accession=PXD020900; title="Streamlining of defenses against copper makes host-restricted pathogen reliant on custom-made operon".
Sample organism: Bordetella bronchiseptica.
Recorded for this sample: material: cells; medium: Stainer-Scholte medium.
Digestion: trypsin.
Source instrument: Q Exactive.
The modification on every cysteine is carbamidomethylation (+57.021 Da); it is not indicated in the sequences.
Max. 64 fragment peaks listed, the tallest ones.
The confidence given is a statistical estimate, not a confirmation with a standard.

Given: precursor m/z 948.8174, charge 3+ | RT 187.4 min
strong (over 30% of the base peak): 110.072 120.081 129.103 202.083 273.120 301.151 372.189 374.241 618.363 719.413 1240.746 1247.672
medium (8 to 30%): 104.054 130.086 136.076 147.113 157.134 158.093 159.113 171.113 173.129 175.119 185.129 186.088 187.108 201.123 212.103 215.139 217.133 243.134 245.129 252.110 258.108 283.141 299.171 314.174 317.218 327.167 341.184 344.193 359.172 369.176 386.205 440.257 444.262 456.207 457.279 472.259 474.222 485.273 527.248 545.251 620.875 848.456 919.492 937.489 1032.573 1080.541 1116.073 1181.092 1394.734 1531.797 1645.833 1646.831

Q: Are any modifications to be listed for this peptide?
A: No modification to report.

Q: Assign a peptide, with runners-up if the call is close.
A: VSNALEAGMVNINHFGSALAETPFGGIK
ID confidence: high

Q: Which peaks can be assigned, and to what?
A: 618.36 y6, 273.12 SNA internal, 120.08 imm. F, 372.19 b4, 301.15 b3, 110.07 imm. H, 719.41 y7, 1247.67 y13, 202.08 SN internal, 129.10 y1-H2O, 374.24 y4, 919.49 y9, 186.09 NA internal, 147.11 y1, 283.14 b3-H2O, 185.13 AL internal, 1394.73 y14, 187.11 b2, 158.09 NA-CO internal, 344.19 a4, 359.17 PFGG internal, 848.46 y8, 386.21 SNAL internal, 299.17 NAL internal, 1531.80 y15, 1646.83 y16 iso1, 1032.57 y10, 157.13 AL-CO internal, 1116.07 y22++, 1080.54 y21++, 1645.83 y16, 159.11 y3++, 217.13 PF-CO internal, 314.17 ALE internal, 472.26 PFGGI internal, 317.22 y3, 243.13 LE internal, 252.11 NH internal, 130.09 y1-NH3, 104.05 imm. M, 215.14 LE-CO internal, 245.13 PF internal, 171.11 GI internal, 457.28 a5, 485.27 b5, 258.11 EAG internal